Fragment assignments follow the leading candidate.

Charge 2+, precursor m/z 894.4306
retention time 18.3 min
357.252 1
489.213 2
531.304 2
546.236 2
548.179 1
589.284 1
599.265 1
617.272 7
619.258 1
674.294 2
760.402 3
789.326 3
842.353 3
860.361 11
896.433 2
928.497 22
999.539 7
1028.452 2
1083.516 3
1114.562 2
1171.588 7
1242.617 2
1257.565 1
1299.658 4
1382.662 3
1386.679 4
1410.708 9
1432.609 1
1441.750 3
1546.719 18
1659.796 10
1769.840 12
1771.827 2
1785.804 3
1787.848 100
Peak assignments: y3 357.252; b5 489.213; y4 531.304; b6 546.236; a7 589.284; b7-H2O 599.265; b7 617.272; b8 674.294; y7 760.402; b9 789.326; b10-H2O 842.353; b10 860.361; y9 928.497; y10 999.539; b12 1028.452; y11 1114.562; y12 1171.588; y13 1242.617; b15 1257.565; y14 1299.658; y15 1386.679; y16 1546.719; y17 1659.796; prec 1787.848
Top hit: GAIC(cam)SGAGDAPAGTAC(pam)PLK
Conf.: likely

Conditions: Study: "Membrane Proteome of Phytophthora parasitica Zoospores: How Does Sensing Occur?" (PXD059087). The biological material was derived from Phytophthora nicotianae. Recorded for this sample: material: zoospore flagella membrane fraction; time: zoospore stage; medium: V8 liquid medium, then 2% water agar for 7 days, zoospores released in water; extract: membrane-enriched (Mem-PER), SDS-PAGE gel band in-gel tryptic digest. Peptides were produced with trypsin as the protease. MS/MS acquired on timsTOF Pro.